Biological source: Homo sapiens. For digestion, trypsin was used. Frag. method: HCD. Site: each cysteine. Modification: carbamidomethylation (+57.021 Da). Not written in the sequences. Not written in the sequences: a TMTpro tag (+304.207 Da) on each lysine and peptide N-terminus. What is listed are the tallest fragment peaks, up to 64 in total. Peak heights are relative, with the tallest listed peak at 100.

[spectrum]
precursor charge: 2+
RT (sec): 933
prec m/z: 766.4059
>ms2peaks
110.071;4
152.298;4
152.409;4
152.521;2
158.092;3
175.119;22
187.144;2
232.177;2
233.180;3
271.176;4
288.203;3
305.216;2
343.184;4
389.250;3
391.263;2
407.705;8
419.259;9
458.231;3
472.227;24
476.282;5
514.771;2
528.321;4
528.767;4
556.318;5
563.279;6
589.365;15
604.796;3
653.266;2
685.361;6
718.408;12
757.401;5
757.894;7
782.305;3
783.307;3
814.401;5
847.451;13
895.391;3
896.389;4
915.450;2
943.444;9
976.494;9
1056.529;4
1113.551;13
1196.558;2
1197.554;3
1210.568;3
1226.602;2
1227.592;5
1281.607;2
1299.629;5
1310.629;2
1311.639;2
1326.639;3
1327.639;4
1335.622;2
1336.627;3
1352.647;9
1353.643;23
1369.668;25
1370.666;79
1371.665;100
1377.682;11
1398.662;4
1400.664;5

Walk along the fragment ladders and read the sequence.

Precursor record: m/z 766.4059 | charge 2+ | neutral mass 1530.797 Da.

The y ions, taken from the C-terminus, build up from water plus a proton (19.018):
y1 175.119: +156.101 = R
y2 288.203: +113.084 = L/I
y3 389.250: +101.047 = T
y4 476.282: +87.032 = S
y5 589.365: +113.083 = L/I
y6 718.408: +129.043 = E
y7 847.451: +129.043 = E
y8 976.494: +129.043 = E
y9 1113.551: +137.057 = H
Final y -> MH+: 418.25 = N with the terminal +304.21

Reading from the N-terminal end, the b series starts at a proton (1.007):
b1 419.259: +418.252 = N with the terminal +304.21
b2 556.318: +137.059 = H
b3 685.361: +129.043 = E
b4 814.401: +129.040 = E
b5 943.444: +129.043 = E
b6 1056.529: +113.085 = L/I

Result: NHEEEISTLR, 1530.796 Da (calculated). Caveat: nothing in these steps tells L from I.

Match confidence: near certain
Assignments: 472.227 -> b_5 2+, 175.119 -> y_1, 589.365 -> y_5, 847.451 -> y_7, 1113.551 -> y_9, 718.408 -> y_6, 419.259 -> b_1, 943.444 -> b_5, 976.494 -> y_8, 757.894 -> parent-NH3 2+, 563.279 -> b_7-H2O 2+, 685.361 -> b_3, 476.282 -> y_4, 814.401 -> b_4, 556.318 -> b_2, 757.401 -> parent-H2O 2+, 528.767 -> b_6 2+, 110.071 -> H immonium, 528.321 -> a_2, 271.176 -> y_2-NH3, 1056.529 -> b_6, 158.092 -> y_1-NH3, 288.203 -> y_2, 389.250 -> y_3, 391.263 -> a_1, 915.450 -> a_5, 1226.602 -> b_8-H2O, 305.216 -> whole tag